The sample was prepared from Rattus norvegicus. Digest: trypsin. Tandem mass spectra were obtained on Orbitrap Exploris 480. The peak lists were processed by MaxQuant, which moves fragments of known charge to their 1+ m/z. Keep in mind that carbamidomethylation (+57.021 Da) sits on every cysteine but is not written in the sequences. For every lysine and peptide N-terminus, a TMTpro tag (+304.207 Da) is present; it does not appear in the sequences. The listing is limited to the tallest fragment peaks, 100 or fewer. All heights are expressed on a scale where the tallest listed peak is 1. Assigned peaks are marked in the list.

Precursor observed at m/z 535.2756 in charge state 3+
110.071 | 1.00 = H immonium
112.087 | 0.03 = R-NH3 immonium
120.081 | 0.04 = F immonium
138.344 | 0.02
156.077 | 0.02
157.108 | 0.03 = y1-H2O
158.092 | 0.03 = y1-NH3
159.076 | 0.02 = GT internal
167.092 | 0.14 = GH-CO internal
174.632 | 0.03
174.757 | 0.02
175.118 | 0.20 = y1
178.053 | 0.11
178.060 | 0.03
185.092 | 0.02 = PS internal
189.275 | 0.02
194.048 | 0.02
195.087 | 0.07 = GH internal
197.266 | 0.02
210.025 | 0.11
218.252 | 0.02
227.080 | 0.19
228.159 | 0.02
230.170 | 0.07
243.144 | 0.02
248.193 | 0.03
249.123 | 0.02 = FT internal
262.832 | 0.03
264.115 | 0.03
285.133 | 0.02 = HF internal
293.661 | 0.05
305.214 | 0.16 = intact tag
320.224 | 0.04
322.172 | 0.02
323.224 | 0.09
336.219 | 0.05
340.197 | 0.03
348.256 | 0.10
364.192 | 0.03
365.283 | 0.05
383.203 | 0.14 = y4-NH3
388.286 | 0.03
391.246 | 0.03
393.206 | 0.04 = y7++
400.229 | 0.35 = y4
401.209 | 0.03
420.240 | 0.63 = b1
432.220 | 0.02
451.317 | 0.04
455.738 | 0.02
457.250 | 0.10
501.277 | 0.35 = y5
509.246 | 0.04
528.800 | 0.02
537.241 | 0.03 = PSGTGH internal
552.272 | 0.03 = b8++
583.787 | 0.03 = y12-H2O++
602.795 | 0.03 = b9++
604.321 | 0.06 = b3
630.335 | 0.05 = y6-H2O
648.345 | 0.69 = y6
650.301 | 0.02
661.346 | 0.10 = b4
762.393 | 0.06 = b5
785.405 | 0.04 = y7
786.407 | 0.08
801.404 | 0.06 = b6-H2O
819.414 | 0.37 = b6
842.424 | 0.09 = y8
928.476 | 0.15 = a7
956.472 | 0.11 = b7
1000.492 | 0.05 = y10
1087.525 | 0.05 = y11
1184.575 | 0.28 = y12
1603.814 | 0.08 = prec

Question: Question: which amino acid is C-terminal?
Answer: Arginine, written R.

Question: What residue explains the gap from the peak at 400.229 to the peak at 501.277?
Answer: The interval measures 101.048 and matches threonine (T), residue mass 101.048.

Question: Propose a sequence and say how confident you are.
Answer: DPSGTGHFTPGAR
Confidence: near certain, 99%

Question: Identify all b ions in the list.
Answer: b1, b3, b4, b5, b6, b7, b8 and b9.

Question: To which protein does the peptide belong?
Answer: Glycogen synthase kinase-3 beta (Gsk3b, A0A0G2JSH4), residues 304 to 316.